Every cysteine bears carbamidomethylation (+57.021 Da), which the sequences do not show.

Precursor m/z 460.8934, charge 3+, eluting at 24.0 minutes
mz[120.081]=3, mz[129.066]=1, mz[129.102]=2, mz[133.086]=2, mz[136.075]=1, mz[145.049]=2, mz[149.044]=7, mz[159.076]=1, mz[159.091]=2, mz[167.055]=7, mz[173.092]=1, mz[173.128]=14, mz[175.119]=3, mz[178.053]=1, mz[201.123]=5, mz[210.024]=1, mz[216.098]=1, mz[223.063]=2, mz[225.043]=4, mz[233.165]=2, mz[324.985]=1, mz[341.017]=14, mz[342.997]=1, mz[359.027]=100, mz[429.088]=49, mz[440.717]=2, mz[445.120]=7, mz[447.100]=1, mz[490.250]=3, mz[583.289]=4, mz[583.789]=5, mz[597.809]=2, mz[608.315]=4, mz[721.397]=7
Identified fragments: 175.119 y_1; 440.717 y_7^2; 490.250 y_8^2; 583.289 y_9^2; 216.098 b_2; 136.075 imm. Y; 159.091 imm. W; 583.789 y_9^2 iso1
Leading candidate: TNWVYRGEAER, probability 90%
Elemental formula: C60H89N19O19 | Monoisotopic mass: 1379.6582 Da | Mass error: +0.1 ppm | Explained intensity: 8% | Protein match: Ephrin type-A receptor 2 (EPHA2, P29317) | Species: Homo sapiens | Precursor neutral mass: 1379.658 Da | Stretches of unproven order: T1-N2, Y5-E10

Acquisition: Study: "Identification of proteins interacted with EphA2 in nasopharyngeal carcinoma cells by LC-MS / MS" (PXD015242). The origin of the sample is Homo sapiens. The sample: strain: 5-8F nasopharyngeal carcinoma cell line; material: cell lysate; health: nasopharyngeal carcinoma; extract: anti-EphA2 co-immunoprecipitate, SDS-PAGE in-gel tryptic digest. For digestion, trypsin was used. Fragmentation: HCD; instrument: Q Exactive.